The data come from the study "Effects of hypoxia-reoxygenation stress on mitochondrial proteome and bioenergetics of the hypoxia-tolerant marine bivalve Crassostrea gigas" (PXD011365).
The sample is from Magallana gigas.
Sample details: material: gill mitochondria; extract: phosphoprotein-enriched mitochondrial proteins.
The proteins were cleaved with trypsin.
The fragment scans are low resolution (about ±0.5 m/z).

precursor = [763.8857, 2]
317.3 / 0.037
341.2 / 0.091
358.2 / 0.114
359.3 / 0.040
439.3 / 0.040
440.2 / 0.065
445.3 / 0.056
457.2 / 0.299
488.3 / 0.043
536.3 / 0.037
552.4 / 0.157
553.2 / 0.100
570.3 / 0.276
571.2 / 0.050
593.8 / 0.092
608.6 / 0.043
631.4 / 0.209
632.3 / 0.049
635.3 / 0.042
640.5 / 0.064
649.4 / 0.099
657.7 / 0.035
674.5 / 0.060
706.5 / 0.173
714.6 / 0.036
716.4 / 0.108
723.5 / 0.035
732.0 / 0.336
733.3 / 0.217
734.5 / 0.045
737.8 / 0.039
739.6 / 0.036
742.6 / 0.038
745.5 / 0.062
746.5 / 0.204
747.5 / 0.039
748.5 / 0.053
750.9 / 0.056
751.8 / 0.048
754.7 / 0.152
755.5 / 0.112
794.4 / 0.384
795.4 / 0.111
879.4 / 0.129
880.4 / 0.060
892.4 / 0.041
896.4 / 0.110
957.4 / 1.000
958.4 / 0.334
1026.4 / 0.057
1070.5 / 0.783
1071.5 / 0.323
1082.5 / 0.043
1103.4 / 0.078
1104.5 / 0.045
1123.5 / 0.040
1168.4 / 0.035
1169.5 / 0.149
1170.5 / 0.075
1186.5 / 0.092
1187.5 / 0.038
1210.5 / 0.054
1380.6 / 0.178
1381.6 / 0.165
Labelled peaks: 957.4 is y7, 1070.5 is y8, 794.4 is y6, 958.4 is y7 M+1, 1071.5 is y8 M+1, 457.2 is b4, 570.3 is b5, 733.3 is b6, 631.4 is y5, 1380.6 is b11, 706.5 is y11^2+, 1381.6 is b11 M+1, 552.4 is b5-H2O, 754.7 is p-H2O^2+, 1169.5 is y9, 879.4 is b7-NH3, 358.2 is b3, 795.4 is y6 M+1, 896.4 is b7, 716.4 is b6-NH3, 649.4 is y10^2+, 341.2 is b3-NH3, 1170.5 is y9 M+1, 440.2 is b4-NH3, 880.4 is b7-NH3 M+1, 445.3 is y4, 1210.5 is b9, 571.2 is b5 M+1, 632.3 is y5 M+1, 734.5 is b6 M+1, 1082.5 is b8, 359.3 is b3 M+1, 439.3 is b4-H2O, 317.3 is y3
Top hit: DNQVIYYWQGLK [0.99]
Share of listed intensity explained: 75%
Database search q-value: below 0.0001
Organism: Magallana gigas
Order not shown by the fragments: G10-L11